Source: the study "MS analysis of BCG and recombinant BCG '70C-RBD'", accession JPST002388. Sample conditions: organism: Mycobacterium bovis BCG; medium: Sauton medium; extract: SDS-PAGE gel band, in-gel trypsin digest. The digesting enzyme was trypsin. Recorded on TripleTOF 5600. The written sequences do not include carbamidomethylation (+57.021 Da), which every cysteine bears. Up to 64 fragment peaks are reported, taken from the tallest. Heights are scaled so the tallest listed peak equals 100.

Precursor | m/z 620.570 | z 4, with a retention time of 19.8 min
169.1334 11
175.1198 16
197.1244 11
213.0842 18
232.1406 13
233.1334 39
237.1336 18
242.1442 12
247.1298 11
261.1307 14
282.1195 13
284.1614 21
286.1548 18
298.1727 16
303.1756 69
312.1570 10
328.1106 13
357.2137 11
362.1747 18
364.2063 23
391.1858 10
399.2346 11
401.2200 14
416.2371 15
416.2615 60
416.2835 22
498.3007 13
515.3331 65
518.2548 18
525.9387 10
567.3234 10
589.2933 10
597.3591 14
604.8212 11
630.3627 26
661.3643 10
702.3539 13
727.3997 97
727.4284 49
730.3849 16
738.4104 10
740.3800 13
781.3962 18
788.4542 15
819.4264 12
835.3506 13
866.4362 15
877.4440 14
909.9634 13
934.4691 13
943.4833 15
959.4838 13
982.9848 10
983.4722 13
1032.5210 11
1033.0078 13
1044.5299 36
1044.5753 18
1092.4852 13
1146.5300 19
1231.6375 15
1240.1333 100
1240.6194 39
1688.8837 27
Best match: M[Oxidation]LTSLVSAVGSHHVTTDPDVLAGR [confident, 99%]
PTMs: oxidation on M1
Chemical formula: C105H175N31O36S
Theoretical neutral mass: 2478.2537 Da
Explained intensity: 62%
Labelled peaks:
  1240.1333 precursor 2+
  727.3997 y7
  303.1756 y3
  515.3331 y5
  416.2615 y4
  233.1334 a2
  1044.5299 y10
  630.3627 y6
  364.2063 y7 2+
  286.1548 y3-NH3
  237.1336 HV internal
  362.1747 b3
  781.3962 y15 2+
  175.1198 y1
  730.3849 b7-H2O
  866.4362 y17 2+
  943.4833 y9
  597.3591 b6-CH4SO
  261.1307 b2
  282.1195 GSH internal
  232.1406 y2
  498.3007 y5-NH3
  740.3800 y22 3+
  909.9634 y18 2+
  959.4838 y19 2+
  819.4264 b8
  357.2137 VSAV internal
  399.2346 y4-NH3
  1032.5210 b20 2+
  661.3643 b6
  312.1570 PDV internal
  982.9848 b19 2+